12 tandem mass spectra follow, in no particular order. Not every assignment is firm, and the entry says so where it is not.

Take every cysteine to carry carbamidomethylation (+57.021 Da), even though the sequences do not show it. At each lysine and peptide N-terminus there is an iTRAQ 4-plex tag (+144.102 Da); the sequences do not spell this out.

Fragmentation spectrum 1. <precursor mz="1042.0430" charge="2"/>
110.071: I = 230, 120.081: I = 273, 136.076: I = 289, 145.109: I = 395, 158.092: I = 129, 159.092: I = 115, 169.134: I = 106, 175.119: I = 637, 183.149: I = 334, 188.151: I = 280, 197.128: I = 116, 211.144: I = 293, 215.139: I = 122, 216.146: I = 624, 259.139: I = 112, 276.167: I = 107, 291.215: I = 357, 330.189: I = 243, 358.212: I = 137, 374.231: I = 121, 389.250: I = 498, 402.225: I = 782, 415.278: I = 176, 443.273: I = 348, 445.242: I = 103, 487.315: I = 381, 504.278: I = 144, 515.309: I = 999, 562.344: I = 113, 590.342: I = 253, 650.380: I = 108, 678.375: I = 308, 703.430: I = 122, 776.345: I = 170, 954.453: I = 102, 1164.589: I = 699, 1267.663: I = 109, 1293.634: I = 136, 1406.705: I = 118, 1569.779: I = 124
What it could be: no reliable match

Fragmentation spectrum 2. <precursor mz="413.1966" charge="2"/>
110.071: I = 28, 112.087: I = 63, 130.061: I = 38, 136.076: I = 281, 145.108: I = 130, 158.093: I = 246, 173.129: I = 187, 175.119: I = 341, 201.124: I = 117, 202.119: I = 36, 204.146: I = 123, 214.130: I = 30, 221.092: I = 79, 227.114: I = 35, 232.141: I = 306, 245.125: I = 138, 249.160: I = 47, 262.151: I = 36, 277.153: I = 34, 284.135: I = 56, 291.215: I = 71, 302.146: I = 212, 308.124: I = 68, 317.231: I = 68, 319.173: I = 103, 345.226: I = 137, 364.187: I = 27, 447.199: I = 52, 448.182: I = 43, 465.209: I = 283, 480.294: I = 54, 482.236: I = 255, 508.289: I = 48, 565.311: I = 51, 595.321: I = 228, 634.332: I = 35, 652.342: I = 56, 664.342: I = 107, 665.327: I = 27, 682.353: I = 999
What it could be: unidentified

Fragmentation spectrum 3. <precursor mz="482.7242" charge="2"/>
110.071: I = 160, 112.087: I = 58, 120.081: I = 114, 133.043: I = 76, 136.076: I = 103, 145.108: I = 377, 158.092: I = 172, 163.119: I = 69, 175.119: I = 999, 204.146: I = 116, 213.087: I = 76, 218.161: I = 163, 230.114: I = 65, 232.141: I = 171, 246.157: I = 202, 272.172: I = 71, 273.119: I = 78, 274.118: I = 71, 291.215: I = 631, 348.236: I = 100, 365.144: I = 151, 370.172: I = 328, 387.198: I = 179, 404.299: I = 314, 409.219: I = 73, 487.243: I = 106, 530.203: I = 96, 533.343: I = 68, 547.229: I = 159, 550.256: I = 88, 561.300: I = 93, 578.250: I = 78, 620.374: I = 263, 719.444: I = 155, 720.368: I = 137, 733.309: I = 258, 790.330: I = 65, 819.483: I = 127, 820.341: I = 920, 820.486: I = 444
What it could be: no confident match

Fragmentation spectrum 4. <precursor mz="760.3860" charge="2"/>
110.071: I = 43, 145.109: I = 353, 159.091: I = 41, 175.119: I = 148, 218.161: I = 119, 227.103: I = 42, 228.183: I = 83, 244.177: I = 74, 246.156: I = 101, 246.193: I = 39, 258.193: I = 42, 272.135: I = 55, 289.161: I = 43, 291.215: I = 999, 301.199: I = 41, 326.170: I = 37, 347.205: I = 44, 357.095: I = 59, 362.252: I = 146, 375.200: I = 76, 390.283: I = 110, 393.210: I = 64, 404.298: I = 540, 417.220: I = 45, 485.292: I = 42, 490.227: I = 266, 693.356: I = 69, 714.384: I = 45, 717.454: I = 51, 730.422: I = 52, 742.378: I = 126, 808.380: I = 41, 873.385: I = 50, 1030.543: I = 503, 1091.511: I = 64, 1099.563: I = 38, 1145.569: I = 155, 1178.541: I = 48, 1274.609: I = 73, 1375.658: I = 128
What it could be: none found

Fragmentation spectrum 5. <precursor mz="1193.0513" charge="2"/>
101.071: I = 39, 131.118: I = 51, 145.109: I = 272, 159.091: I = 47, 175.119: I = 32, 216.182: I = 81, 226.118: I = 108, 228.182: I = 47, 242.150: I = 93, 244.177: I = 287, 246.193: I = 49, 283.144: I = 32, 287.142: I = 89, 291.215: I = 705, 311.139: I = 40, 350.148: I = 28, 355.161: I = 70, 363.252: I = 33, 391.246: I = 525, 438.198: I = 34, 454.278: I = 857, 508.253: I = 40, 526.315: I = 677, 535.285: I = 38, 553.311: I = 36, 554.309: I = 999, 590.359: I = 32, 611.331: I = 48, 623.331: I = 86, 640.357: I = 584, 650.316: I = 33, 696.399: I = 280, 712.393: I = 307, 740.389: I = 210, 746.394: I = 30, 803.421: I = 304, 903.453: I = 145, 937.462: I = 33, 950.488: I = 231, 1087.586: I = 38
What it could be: none found

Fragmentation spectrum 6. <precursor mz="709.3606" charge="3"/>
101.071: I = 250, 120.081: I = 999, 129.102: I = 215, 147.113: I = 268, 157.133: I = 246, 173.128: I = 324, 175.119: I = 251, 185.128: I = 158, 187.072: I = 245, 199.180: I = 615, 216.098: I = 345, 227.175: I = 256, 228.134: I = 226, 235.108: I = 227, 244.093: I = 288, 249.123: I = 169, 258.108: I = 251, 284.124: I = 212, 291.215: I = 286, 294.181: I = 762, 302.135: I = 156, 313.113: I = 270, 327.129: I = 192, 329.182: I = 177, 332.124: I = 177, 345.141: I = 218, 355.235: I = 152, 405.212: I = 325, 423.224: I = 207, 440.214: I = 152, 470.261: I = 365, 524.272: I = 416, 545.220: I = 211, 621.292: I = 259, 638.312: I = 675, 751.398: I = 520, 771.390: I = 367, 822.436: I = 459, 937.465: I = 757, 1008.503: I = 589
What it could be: unassigned

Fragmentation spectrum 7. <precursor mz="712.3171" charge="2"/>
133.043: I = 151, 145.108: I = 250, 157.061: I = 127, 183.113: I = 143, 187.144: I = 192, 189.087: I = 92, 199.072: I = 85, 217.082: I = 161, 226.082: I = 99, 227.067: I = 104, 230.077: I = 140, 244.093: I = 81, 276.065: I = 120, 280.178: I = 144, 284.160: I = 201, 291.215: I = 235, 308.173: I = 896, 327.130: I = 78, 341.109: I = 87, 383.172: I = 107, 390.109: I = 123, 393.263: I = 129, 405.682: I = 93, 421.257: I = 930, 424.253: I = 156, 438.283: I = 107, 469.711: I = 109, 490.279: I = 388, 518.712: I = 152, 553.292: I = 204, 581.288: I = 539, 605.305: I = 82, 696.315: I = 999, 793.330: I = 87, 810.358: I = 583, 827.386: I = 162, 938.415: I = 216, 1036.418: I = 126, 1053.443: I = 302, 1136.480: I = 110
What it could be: no peptide assigned

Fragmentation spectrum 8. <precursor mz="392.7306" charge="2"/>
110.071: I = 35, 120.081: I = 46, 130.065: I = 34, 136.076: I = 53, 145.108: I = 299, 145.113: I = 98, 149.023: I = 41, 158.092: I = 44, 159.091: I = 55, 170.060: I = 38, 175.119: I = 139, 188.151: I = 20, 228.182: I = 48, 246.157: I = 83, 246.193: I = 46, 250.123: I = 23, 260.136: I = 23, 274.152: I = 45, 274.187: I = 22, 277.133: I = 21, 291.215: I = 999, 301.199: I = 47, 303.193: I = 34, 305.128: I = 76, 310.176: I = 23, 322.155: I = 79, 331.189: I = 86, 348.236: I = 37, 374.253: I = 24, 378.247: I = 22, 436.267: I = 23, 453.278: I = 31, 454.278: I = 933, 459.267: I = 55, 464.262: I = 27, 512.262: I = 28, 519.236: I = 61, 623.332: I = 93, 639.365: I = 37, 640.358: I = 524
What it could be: none found

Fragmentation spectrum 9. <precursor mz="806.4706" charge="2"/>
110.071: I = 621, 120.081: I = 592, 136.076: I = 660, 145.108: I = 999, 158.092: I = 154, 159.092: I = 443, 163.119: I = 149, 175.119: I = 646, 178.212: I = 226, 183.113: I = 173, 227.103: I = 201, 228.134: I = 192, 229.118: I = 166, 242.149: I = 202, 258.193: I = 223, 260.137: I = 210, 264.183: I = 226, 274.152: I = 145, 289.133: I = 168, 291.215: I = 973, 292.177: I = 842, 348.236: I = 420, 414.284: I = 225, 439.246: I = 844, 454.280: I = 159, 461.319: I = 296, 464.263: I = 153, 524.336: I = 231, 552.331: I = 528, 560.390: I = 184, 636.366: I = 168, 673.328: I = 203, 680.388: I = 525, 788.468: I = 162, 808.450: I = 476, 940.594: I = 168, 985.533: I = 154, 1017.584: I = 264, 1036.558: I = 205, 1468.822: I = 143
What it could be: no confident match

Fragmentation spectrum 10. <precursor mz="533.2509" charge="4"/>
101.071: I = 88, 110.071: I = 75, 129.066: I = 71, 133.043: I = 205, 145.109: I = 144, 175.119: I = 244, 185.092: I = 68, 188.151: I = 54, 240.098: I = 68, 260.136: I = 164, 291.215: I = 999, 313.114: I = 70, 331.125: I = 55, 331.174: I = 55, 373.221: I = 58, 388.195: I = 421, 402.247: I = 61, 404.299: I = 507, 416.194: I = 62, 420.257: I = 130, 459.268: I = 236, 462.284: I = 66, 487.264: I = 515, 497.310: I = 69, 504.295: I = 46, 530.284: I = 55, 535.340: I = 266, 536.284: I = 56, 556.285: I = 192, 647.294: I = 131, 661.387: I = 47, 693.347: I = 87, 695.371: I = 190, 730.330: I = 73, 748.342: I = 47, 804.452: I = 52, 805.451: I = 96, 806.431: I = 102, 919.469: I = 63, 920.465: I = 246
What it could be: no reliable match

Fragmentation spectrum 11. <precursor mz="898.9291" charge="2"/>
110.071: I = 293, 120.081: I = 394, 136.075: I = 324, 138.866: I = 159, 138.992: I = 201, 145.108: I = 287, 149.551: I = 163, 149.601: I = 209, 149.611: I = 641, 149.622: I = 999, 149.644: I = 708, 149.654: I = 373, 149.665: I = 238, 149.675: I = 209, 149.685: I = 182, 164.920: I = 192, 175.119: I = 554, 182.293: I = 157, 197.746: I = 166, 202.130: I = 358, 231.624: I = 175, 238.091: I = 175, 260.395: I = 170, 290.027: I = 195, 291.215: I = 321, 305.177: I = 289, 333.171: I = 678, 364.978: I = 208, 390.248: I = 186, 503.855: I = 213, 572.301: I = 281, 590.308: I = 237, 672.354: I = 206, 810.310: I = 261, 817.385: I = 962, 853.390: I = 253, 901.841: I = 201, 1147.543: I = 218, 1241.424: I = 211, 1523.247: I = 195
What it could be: not identified

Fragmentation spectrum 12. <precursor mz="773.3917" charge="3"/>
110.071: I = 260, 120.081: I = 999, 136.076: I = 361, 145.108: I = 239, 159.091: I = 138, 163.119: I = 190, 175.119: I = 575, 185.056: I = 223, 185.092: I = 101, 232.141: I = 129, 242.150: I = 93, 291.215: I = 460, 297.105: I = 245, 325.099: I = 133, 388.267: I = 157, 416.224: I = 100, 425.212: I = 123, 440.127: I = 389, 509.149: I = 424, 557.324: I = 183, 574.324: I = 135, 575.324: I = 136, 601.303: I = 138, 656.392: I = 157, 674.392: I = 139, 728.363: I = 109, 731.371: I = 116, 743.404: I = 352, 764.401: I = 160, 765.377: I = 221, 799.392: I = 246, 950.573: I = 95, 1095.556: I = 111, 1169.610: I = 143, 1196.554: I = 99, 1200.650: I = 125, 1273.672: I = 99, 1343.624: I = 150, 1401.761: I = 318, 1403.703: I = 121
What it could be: unassigned

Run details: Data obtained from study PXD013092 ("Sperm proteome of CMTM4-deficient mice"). Sample organism: Mus musculus. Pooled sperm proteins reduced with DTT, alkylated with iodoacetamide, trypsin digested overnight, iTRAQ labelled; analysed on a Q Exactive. Sample conditions: material: sperm; itraq mix: Cmtm4 knockout and wild type. enzyme=trypsin. The spectra were recorded on Q Exactive.